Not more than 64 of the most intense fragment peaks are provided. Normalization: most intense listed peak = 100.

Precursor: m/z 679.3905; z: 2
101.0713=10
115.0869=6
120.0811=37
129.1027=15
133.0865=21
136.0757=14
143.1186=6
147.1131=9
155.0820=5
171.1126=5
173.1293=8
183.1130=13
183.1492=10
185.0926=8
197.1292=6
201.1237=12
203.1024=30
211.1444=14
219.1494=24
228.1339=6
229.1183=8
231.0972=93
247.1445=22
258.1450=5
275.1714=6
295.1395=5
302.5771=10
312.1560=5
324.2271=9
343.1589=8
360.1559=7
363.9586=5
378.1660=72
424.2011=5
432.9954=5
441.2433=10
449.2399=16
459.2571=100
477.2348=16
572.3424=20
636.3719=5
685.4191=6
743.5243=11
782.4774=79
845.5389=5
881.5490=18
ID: TEFVVPILPSQK (99%)
Formula: C64H104N14O18
Theoretical neutral mass: 1356.7653 Da
Share of listed intensity explained: 80%
Bond coverage: 9 of 11
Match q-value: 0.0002
Observed mass: 1356.766 Da
Fragment assignments: y4 at 459.2571, b2 at 231.0972, y7 at 782.4774, b3 at 378.1660, imm. F at 120.0811, a2 at 203.1024, FV-CO internal at 219.1494, FV internal at 247.1445, y5 at 572.3424, y8 at 881.5490, b4 at 477.2348, a4 at 449.2399, y1-H2O at 129.1027, PI internal at 211.1444, y4-H2O at 441.2433, imm. Q at 101.0713, PI-CO internal at 183.1492, y1 at 147.1131, PIL internal at 324.2271, PS internal at 185.0926, b3-H2O at 360.1559, VP internal at 197.1292, y6 at 685.4191, y2 at 275.1714, PILPSQ internal at 636.3719, y2-NH3 at 258.1450

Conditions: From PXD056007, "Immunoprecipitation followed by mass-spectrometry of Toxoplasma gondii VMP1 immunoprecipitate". Sample organism: Toxoplasma gondii RH. Experimental condition: strain: RH TIR1; material: tachyzoites grown in human foreskin fibroblasts; genotype: parental (RHTIR1); treatment: no auxin (IAA); time: 48 h post-infection; extract: anti-HA immunoprecipitate. Cleavage enzyme: trypsin. Mass spectrometer: Q Exactive HF. Fragmentation method: HCD.